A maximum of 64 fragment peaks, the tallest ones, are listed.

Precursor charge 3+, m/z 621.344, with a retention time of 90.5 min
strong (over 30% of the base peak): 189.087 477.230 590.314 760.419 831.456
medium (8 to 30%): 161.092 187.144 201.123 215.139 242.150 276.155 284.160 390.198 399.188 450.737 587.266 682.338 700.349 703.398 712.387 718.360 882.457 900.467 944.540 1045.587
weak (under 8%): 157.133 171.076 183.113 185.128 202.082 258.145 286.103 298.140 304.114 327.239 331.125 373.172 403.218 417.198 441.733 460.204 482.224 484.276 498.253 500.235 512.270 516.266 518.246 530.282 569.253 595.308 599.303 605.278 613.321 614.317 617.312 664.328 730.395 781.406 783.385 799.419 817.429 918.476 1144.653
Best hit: STLTDSLVTLAGIISNEK, 99%
Chemical formula: C80H140N20O30
Backbone bonds with an ion: 14 of 17
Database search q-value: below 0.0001
Precursor neutral mass: 1861.010 Da
Ion assignments: y2 +EK 276.155 | y3 +N 390.198 | y4 +S 477.230 | y5 +I 590.314 | y6 +I 703.398 | y7 +G 760.419 | y8 +A 831.456 | y9 +L 944.540 | y10 +T 1045.587 | y11 +V 1144.653 | y14++ +DSL 730.395 | b2 +ST 189.087 | b4 +LT 403.218 | b5 +D 518.246 | b6 +S 605.278 | b7 +L 718.360 | b8 +V 817.429 | b9 +T 918.476 | y2-H2O 258.145 | y3-NH3 373.172 | y4-NH3 460.204 | b2-H2O 171.076 | b3-H2O 284.160 | b5-H2O 500.235 | b6-H2O 587.266 | b7-H2O 700.349 | b8-H2O 799.419 | b9-H2O 900.467 | a2 161.092 | internal-LA-CO 157.133 | internal-SL-H2O 183.113 | internal-LA 185.128 | internal-TL-CO 187.144 | internal-SL 201.123 | internal-SN 202.082 | internal-TL 215.139 | internal-LAG 242.150 | internal-TDS-H2O 286.103 | internal-TDS 304.114 | internal-SNE 331.125 | internal-LTDS 417.198

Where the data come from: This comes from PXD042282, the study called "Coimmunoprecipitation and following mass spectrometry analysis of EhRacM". Source species: Entamoeba histolytica HM-1:IMSS. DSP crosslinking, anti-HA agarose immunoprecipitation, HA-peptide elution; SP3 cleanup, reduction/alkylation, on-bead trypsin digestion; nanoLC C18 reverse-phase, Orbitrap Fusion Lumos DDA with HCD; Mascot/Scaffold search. Sample details: strain: HM-1:IMSS; material: trophozoites; genotype: empty vector (pEhEx-HA mock); treatment: DSP crosslinking; medium: BIS medium; extract: anti-HA co-immunoprecipitation eluate. The protease here was trypsin. The instrument in this experiment was Orbitrap Fusion Lumos.